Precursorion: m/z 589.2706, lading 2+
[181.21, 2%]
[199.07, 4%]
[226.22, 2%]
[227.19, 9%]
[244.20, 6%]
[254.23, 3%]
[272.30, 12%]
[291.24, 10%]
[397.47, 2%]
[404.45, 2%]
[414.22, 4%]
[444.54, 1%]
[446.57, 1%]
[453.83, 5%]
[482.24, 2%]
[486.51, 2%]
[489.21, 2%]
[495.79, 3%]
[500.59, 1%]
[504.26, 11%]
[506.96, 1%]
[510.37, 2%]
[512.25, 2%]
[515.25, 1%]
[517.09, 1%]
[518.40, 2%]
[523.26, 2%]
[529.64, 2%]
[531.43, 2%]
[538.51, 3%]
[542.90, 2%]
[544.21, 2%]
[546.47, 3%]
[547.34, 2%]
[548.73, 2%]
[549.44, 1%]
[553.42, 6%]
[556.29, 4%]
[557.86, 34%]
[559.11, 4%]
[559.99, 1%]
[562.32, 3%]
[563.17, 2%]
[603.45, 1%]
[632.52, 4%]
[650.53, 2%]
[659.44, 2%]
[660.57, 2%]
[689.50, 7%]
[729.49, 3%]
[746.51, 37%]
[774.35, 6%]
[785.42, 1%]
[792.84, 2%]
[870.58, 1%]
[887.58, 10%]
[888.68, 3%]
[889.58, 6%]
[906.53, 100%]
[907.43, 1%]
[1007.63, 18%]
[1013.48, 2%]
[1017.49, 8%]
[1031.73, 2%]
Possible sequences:
* (cam)-ITC(cam)GGNNIGSK: likely
Ions assigned:
244.20: a2
254.23: b2-H2O
272.30: b2
291.24: y3
414.22: b3-H2O
453.83: y9²⁺
504.26: y10²⁺
546.47: b5
632.52: y6
689.50: y7
729.49: y8-NH3
746.51: y8
774.35: b7
887.58: b8
888.68: b8+i
889.58: y9-NH3
906.53: y9
907.43: y9+i
1007.63: y10

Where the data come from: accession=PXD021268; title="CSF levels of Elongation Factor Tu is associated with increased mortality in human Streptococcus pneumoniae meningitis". Sample from Homo sapiens. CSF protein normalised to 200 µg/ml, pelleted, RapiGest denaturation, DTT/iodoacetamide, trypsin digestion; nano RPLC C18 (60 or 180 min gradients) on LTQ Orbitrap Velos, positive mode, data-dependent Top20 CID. Experimental condition: material: cerebrospinal fluid; clinical group: pneumococcal meningitis; time: hospital admission, before antibiotics. Proteins were proteolysed with trypsin. MS2 fragmentation method: CID. Fragment masses are of low resolution, good to about 0.5 m/z.